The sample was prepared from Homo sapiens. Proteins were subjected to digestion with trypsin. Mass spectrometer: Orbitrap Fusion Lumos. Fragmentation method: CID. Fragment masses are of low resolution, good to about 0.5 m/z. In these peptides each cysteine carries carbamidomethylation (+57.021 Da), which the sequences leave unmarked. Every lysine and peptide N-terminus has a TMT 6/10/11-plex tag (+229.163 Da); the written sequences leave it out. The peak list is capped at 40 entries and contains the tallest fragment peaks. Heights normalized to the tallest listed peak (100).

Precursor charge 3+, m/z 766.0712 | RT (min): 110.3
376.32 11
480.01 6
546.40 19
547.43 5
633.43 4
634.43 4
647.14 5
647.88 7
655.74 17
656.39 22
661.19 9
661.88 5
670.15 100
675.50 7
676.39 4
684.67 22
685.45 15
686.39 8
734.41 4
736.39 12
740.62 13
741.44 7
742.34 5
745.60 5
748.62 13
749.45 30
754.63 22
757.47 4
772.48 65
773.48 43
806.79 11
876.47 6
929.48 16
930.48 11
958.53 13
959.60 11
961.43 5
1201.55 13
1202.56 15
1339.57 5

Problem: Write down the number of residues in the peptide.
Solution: Residue count: 16.

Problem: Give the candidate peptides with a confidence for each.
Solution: NLIDEDGTNHWPEGLK
Reliability: 99%
Other candidates: none found

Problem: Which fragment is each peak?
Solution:
m/z 376.32: y1
m/z 480.01: y6++
m/z 546.40: y3
m/z 547.43: y3 isotope
m/z 655.74: y9++
m/z 670.15: b10++
m/z 684.67: y10++
m/z 772.48: y5
m/z 806.79: y12++
m/z 929.48: b6
m/z 930.48: b6 isotope
m/z 958.53: y6
m/z 961.43: b15++
m/z 1201.55: b9

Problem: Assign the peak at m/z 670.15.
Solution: m/z 670.15 corresponds to b10++, i.e. the first 10 residues (NLIDEDGTNH), charge 2+.

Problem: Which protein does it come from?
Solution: Ran-binding protein 6 (RANBP6, O60518), residues 127 to 142.

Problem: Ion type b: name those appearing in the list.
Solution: b6, b9, b10 and b15.

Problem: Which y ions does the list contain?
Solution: y1, y3, y5, y6, y9, y10 and y12.